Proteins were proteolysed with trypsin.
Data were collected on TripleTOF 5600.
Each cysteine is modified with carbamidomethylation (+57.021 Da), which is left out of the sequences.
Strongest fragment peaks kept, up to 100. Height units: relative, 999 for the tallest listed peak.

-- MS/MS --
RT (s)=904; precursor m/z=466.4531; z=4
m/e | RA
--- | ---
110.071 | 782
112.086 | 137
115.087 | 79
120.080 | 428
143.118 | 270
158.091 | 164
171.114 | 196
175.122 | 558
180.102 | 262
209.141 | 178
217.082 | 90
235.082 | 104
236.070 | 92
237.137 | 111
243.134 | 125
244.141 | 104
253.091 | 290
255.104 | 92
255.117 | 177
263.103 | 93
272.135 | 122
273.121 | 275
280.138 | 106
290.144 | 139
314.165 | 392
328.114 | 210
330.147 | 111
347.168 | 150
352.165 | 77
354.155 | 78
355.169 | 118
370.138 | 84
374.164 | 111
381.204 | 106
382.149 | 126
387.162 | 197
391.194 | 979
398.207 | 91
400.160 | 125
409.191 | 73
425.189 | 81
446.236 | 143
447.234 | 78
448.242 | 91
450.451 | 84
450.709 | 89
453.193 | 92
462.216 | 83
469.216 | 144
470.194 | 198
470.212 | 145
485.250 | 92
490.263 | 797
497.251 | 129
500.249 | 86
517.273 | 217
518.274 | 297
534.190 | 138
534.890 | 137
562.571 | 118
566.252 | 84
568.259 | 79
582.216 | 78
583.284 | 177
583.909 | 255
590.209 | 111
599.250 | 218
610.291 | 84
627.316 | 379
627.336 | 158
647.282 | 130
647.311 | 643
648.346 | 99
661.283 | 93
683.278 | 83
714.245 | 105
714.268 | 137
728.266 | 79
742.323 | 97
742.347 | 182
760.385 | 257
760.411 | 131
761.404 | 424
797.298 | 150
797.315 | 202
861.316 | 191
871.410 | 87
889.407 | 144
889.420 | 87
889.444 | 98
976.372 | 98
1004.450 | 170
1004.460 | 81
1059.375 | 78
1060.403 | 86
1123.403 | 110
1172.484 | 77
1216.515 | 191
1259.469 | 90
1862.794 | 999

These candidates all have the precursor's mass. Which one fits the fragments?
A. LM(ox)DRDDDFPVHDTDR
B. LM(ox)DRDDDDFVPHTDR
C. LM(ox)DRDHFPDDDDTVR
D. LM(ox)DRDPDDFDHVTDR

Pick D, LM(ox)DRDPDDFDHVTDR.

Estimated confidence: very strong
Annotation:
| m/z | ion |
|---|---|
| 175.12 | y1 |
| 290.14 | y2 |
| 391.19 | y3 |
| 490.26 | y4 |
| 627.32 | y5 |
| 314.17 | y5++ |
| 742.35 | y6 |
| 889.42 | y7 |
| 1004.45 | y8 |
| 1216.52 | y10 |
| 534.89 | y13+++ |
| 583.91 | y14+++ |
| 647.28 | b5 |
| 158.09 | y1-NH3 |
| 272.14 | y2-H2O |
| 273.12 | y2-NH3 |
| 374.16 | y3-NH3 |
| 610.29 | y5-NH3 |
| 871.41 | y7-H2O |
| 583.28 | b5-CH4SO |
| 1172.48 | b10-CH4SO |
| 450.45 | parent-CH4SO++++ |
| 1862.79 | parent |
| 328.11 | internal-DPD |
| 352.17 | internal-DHV |
| 387.16 | internal-DRD |
| 400.16 | internal-FDH |
| 534.19 | internal-M(ox)DRD |
| 590.21 | internal-PDDFD |
| 110.07 | imm H |
| 112.09 | imm R-NH3 |
| 120.08 | imm F |
| 450.71 | parent-CH4SO++++ isotope |